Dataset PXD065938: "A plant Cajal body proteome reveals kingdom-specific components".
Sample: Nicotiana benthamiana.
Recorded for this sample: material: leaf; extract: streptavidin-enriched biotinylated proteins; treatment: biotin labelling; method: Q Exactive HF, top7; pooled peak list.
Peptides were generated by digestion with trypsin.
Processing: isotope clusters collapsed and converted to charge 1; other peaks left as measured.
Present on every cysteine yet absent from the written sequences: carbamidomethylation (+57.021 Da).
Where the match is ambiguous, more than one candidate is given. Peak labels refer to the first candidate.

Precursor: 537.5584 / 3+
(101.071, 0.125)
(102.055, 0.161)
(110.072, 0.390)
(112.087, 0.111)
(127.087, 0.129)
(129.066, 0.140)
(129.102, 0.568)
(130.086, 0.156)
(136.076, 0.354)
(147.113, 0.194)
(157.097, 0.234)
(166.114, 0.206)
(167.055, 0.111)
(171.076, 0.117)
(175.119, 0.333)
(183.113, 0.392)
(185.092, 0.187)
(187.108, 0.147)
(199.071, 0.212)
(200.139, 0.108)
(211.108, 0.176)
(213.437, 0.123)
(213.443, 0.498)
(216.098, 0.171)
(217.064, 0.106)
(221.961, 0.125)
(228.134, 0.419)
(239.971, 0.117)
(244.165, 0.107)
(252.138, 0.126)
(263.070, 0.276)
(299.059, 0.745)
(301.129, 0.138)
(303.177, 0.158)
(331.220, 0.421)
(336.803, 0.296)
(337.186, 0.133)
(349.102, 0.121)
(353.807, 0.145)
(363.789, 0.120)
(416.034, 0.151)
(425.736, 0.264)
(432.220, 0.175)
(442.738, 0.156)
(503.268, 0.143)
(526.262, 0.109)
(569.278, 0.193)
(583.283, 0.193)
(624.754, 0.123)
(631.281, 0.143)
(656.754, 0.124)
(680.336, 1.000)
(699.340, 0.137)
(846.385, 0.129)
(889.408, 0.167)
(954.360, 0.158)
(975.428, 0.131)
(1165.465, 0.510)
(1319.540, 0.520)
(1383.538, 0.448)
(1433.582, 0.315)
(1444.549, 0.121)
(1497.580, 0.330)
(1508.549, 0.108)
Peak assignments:
175.119  y1 +R
331.220  y2 +R
166.114  y2++
503.268  y4 +GD
252.138  y4++
1165.465  y10
656.754  y11++ +M(ox)
1383.538  y12 +A
1497.580  y13 +N
228.134  b2 +LN
624.754  y11-CH4SO++
1319.540  y12-CH4SO
1433.582  y13-CH4SO
211.108  b2-NH3
583.283  b6-CH4SO
200.139  a2
102.055  imm(E)
112.087  imm(R-NH3)
Proposed peptides: {"LNAM(ox)SNCGEDGDRR": "99%"}
Modifications: oxidation on M4
Formula: C59H99N23O26S2
Precursor mass error: -2.4 ppm
Share of listed intensity explained: 32%
Precursor neutral mass: 1609.653 Da
Order not fixed by the main ion series: S5-D10, G11-D12